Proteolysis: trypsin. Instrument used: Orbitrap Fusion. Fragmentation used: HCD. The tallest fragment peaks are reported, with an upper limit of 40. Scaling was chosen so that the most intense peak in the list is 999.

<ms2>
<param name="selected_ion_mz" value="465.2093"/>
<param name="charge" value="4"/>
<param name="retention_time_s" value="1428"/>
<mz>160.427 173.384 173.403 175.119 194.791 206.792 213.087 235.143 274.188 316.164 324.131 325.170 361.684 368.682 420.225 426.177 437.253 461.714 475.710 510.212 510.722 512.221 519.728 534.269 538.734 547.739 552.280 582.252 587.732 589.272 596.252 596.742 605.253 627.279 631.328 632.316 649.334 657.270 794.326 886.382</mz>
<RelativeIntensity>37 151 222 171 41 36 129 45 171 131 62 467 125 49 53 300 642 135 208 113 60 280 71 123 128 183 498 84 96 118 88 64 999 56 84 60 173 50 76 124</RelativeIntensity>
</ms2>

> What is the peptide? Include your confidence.
GEHGEFHGVSGDPDYVR
Match confidence: confident, 99%

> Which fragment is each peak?
| m/z | ion |
|---|---|
| 175.119 | y1 |
| 213.087 | internal-DP |
| 274.188 | y2 |
| 316.164 | y5-H2O 2+ |
| 324.131 | b3 |
| 325.170 | y5 2+ |
| 420.225 | y3-NH3 |
| 426.177 | b8 2+ |
| 437.253 | y3 |
| 475.710 | b9 2+ |
| 534.269 | y4-H2O |
| 538.734 | b11-H2O 2+ |
| 547.739 | b11 2+ |
| 552.280 | y4 |
| 596.252 | b12-H2O 2+ |
| 605.253 | b12 2+ |
| 631.328 | y5-H2O |
| 649.334 | y5 |
| 657.270 | b6 |
| 794.326 | b7 |

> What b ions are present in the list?
b3, b6, b7, b8, b9, b11 and b12.

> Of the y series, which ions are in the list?
y1, y2, y3, y4 and y5.